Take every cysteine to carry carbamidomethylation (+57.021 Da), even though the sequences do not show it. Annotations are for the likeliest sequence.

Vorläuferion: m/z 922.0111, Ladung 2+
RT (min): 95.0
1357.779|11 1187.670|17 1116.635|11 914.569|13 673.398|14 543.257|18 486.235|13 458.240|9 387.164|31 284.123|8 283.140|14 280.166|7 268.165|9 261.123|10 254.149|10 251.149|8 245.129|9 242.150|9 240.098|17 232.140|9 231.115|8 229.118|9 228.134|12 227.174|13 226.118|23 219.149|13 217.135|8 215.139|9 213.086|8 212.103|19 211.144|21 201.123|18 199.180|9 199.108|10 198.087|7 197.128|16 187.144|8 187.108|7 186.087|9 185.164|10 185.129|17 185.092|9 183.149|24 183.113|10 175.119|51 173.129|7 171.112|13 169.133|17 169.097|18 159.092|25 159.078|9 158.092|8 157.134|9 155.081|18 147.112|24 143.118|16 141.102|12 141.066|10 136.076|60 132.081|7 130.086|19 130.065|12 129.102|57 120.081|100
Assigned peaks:
y1+	175.119
y2+	232.140
y7+	673.398
y9+	914.569
y11+	1116.635
y12+	1187.670
y14+	1357.779
b2+	240.098
b3+	387.164
b4+	486.235
b5+	543.257
y1-NH3+	158.092
a2+	212.103
a4+	458.240
internal GLA	242.150
immonium F	120.081
Putative IDs:
#1 (pyro)-QQFVGLASDKLGTVALGR	very likely, 90%
Theoretical neutral mass: 1841.9999 Da; Mass error: +4.2 ppm; Matched intensity: 34%; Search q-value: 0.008; Measured neutral mass: 1842.008 Da; Residues the ladder does not order: Q1-Q2, S8-D9, K10-L11, G12-L16

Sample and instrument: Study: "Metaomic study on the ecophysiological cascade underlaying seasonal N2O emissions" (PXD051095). Experimental condition: organism: wastewater treatment plant microbial community; extract: total protein, tryptic peptides. enzyme=trypsin. Peptides were fragmented with HCD and the spectra were recorded on Q Exactive Plus.